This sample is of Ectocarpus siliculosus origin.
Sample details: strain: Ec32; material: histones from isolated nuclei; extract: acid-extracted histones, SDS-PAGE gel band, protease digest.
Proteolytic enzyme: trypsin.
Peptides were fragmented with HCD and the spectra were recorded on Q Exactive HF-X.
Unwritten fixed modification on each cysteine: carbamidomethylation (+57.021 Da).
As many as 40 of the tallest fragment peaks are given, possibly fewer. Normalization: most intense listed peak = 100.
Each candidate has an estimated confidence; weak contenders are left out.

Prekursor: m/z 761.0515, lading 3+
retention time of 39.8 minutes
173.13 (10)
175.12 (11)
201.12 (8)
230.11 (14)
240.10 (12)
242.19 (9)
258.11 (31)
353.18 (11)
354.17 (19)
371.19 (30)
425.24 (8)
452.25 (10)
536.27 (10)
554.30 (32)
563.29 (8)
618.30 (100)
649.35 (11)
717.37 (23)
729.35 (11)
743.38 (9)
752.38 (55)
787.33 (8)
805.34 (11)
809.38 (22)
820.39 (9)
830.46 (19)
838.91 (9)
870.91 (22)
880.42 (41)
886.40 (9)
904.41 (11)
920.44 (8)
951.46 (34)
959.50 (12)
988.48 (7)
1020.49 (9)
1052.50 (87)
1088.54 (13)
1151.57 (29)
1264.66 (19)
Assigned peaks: 175.12 is y_1, 563.29 is y_9^2, 820.39 is y_15^2, 870.91 is y_16^2, 920.44 is y_17^2, 1020.49 is y_19^2, 242.19 is b_2, 838.91 is y_16-CH4SO^2, 988.48 is y_19-CH4SO^2, 425.24 is b_4-NH3
Sequence: LKEAVTGGEVGDVHM(ox)MHIVSR 50% or LKEAVTGGEVGDVHMM(ox)HIVSR 40%
These differ only in where the modification sits.
From protein: Inositol 2-dehydrogenase (Esi_0022_0162, D8LIK6)
Protein's organism: Ectocarpus siliculosus
Measured neutral mass: 2280.133 Da
Another precursor seems to contribute: TGAGM(ox)EELVPM(ox)QAR (2+), giving 230.11 is b_3, 618.30 is y_5, 717.37 is y_6, 805.34 is b_8, 830.46 is y_7, 904.41 is b_9, 959.50 is y_8, 1088.54 is y_9